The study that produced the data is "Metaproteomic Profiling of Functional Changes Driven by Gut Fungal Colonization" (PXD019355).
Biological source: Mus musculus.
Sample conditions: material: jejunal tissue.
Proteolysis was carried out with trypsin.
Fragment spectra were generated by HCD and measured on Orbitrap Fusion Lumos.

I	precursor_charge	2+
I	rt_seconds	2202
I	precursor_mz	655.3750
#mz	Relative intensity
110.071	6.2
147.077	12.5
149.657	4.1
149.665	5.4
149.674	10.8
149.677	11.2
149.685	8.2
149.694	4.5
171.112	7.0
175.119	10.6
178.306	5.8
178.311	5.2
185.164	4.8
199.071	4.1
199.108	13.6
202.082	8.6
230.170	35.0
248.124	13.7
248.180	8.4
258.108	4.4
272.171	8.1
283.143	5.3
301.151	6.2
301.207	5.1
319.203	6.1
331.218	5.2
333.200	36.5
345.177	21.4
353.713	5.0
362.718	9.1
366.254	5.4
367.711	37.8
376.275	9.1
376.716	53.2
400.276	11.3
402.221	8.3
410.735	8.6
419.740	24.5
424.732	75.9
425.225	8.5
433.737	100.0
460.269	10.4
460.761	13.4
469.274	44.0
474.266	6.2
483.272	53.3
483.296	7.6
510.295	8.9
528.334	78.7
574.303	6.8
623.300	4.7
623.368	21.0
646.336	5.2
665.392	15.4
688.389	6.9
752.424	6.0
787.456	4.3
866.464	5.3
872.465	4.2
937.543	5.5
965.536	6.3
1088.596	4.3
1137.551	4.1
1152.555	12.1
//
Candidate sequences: {"[TMT6plex]-AVQHSNVVIN": "95%"}
Intensity explained: 54%
From protein: NADH dehydrogenase [ubiquinone] 1 alpha subcomplex subunit 9, mitochondrial (Ndufa9, Q9DC69)
Location: 119-128
Measured neutral mass: 1308.735 Da
Cleavage: one end was not made by the enzyme
Ion assignments:
- 110.071: Imm-H
- 202.082: int SN
- 230.170: cleaved tag
- 301.151: int SNV
- 301.207: b1
- 367.711: b5-H2O++
- 376.716: b5++
- 400.276: b2
- 424.732: b6-H2O++
- 425.225: b6-NH3++
- 433.737: b6++
- 474.266: b7-H2O++
- 483.272: b7++
- 528.334: b3
- 665.392: b4
- 752.424: b5
- 866.464: b6
- 937.543: a7
- 965.536: b7